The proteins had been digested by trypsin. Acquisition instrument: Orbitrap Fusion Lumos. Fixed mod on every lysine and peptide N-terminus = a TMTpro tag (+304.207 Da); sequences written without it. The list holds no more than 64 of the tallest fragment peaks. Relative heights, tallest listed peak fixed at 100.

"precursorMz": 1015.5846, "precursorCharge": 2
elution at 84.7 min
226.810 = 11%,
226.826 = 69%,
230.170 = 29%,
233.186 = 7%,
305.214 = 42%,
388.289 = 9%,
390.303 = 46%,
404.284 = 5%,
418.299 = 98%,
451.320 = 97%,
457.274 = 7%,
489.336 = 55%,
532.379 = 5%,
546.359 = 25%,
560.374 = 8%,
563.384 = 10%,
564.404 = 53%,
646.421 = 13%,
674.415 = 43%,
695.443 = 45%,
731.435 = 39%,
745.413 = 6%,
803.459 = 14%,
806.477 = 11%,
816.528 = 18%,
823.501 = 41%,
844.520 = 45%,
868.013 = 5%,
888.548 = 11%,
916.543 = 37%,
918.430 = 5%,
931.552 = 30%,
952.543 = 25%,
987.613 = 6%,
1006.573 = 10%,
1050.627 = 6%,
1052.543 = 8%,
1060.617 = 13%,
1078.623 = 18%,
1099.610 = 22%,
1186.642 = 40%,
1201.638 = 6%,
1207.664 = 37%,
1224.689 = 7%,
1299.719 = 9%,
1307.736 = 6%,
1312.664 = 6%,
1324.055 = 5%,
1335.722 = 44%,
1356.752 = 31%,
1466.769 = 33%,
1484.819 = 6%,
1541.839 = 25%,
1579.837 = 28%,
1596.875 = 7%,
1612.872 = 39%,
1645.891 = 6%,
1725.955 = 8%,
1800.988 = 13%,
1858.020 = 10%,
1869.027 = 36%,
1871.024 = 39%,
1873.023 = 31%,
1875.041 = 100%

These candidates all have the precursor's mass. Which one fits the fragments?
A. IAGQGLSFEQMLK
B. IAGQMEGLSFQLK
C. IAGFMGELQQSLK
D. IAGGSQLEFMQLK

A, peptide IAGQGLSFEQMLK.

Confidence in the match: high
Fragment ions: 305.214 tag ion; 390.303 a1; 418.299 b1; 451.320 y1; 489.336 b2; 546.359 b3; 564.404 y2; 646.421 a4; 674.415 b4; 695.443 y3; 731.435 b5; 806.477 y4-17; 816.528 a6; 823.501 y4; 844.520 b6; 931.552 b7; 952.543 y5; 1006.573 p-18(2+); 1050.627 a8; 1060.617 b8-18; 1078.623 b8; 1099.610 y6; 1186.642 y7; 1207.664 b9; 1299.719 y8; 1335.722 b10; 1356.752 y9; 1466.769 b11; 1484.819 y10; 1541.839 y11; 1579.837 b12; 1612.872 y12